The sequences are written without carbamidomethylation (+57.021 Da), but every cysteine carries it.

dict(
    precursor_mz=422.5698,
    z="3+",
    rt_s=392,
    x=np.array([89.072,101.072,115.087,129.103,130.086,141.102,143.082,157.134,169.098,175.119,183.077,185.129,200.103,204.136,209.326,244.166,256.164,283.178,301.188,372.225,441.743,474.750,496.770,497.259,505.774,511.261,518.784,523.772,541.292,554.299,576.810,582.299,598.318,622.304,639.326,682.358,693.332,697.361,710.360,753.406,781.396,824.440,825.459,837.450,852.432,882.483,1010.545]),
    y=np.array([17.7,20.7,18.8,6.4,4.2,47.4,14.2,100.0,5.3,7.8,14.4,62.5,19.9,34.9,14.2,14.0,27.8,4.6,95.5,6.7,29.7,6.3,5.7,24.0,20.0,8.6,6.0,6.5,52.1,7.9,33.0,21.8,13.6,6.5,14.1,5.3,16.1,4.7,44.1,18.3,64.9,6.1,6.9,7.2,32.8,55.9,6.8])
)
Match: unassigned

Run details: Sampled organism(s): Homo sapiens. Conditions of this sample: material: cell lysate GST pull-down; extract: GST affinity purification, tryptic peptides. Protease: trypsin. These are HCD spectra acquired on Q Exactive.